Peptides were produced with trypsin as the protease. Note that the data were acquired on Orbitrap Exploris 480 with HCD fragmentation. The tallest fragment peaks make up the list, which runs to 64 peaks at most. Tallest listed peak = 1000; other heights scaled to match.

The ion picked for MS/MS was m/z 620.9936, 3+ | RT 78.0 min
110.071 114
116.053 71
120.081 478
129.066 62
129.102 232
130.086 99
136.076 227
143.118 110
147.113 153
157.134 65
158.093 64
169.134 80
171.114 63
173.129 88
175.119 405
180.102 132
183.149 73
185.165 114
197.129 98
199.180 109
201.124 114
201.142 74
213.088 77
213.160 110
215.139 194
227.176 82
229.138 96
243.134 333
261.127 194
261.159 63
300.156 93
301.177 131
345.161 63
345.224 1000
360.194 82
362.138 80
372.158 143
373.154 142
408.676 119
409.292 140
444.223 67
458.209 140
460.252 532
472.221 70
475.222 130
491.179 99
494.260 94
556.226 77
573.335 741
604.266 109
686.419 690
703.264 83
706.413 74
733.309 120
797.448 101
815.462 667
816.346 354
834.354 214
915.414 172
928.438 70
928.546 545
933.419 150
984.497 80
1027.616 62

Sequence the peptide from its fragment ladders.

The precursor at m/z 620.9936, charge 3+, has a neutral mass of 1859.959 Da.

y ladder, read from the C-terminal end, beginning with water plus a proton (19.018):
y1 175.119: +156.101 = R
y3 345.224: +170.105 = maybe A + V, or G + L/I; order not shown
y4 460.252: +115.028 = D
y5 573.335: +113.083 = L/I
y6 686.419: +113.084 = L/I
y7 815.462: +129.043 = E
y8 928.546: +113.084 = L/I
y9 1027.616: +99.070 = V
Delta (MH+ - last y): 833.35 = a stretch of undetermined residues

b series, N-terminal residue first, counted from a proton (1.007):
b2 261.127: +260.120 = maybe L/I + M(+15.99), or P + Y; order not shown
b3 360.194: +99.067 = V
b4 475.222: +115.028 = D
b5 604.266: +129.044 = E
b6 733.309: +129.043 = E
b7 834.354: +101.045 = T
b8 933.419: +99.065 = V

These singly charged ions give only part of the sequence: [260.120]VDEETVLELLD[170.105]R. Each L may be isoleucine.

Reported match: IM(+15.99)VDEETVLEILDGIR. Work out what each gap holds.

- IM(+15.99): calculated 260.119, observed 260.120
- GI: calculated 170.106, observed 170.105
Its calculated mass is 1859.955 Da, and the precursor gives 1859.959.

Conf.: very strong, 99%
Assignments: {"175.119": "y1", "345.224": "y3", "460.252": "y4", "573.335": "y5", "686.419": "y6", "815.462": "y7", "928.546": "y8", "1027.616": "y9", "261.127": "b2", "360.194": "b3", "475.222": "b4", "604.266": "b5", "733.309": "b6", "834.354": "b7", "933.419": "b8", "158.093": "y1-NH3", "797.448": "y7-H2O", "197.129": "b2-CH4SO", "816.346": "b7-H2O", "915.414": "b8-H2O", "143.118": "GI-CO internal", "171.114": "GI internal", "173.129": "TV-CO internal", "185.165": "VL-CO internal", "199.180": "IL-CO internal", "201.124": "TV internal", "213.160": "VL internal", "215.139": "LE-CO internal", "227.176": "IL internal", "243.134": "LE internal", "362.138": "M(+15.99)VD internal", "491.179": "M(+15.99)VDE internal"}